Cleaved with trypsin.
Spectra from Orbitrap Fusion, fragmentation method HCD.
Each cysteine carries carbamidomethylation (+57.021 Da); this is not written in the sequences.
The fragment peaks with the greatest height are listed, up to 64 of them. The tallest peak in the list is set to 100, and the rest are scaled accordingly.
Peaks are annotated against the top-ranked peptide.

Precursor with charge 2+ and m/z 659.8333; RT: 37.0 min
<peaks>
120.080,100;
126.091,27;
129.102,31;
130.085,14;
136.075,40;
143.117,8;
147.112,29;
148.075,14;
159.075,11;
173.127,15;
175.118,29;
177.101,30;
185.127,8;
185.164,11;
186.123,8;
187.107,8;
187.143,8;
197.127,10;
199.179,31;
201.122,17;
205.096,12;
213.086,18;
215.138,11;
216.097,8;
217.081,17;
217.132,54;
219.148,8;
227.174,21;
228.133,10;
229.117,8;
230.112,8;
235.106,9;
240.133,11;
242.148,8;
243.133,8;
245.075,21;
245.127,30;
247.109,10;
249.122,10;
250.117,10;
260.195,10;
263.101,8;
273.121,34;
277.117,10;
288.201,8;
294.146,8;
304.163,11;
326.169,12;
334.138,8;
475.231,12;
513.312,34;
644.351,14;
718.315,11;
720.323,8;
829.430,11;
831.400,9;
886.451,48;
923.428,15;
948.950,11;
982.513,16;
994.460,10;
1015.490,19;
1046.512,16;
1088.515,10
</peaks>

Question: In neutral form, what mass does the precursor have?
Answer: 1317.652 Da, which is the difference m/z − 1.00728 multiplied by 2.

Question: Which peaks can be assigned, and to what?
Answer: 175.12 -> y1 | 513.31 -> y4 | 644.35 -> y5 | 829.43 -> y7 | 886.45 -> y8 | 1015.49 -> y9 | 304.16 -> b3 | 129.10 -> a2 | 334.14 -> internal GFE | 120.08 -> imm(F)

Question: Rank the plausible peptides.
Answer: VGFEGGQMPLQR 0.99

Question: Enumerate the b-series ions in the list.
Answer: b3.

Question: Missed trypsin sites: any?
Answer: No missed cleavages.

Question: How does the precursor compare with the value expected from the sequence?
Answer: Against the calculated m/z of 659.8323, the error is +1.6 ppm.